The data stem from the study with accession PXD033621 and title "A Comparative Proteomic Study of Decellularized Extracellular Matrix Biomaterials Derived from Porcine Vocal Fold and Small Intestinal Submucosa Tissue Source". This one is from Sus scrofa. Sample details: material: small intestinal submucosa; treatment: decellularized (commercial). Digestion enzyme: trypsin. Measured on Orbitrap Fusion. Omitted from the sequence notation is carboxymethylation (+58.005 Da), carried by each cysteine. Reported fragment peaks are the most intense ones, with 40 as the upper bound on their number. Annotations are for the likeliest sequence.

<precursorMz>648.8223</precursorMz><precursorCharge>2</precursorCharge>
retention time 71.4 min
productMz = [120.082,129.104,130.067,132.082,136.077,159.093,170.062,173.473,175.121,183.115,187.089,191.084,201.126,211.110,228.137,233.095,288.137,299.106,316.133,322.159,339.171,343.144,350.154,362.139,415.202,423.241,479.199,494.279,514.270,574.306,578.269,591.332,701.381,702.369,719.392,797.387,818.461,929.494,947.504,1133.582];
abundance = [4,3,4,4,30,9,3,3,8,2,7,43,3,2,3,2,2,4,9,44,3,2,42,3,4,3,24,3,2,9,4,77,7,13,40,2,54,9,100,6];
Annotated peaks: y1 175.121 | y3 423.241 | y4 494.279 | y5 591.332 | y6 719.392 | y7 818.461 | y8 947.504 | y9 1133.582 | b2 350.154 | b3 479.199 | b4 578.269 | y5-NH3 574.306 | y6-H2O 701.381 | y6-NH3 702.369 | y8-H2O 929.494 | a2 322.159 | internal-VQ 228.137 | internal-WE-CO 288.137 | internal-WE 316.133 | internal-WEV 415.202 | Imm-F 120.082 | Imm-Y 136.077 | Imm-W 159.093
Plausible peptides:
1. YWEVQPATFR (prob. 0.99)
Calculated mass: 1295.6299 Da; Precursor error: +0.1 ppm; Bonds covered: 8 of 9; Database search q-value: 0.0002; Measured neutral mass: 1295.630 Da; Residues the ladder does not order: T8-F9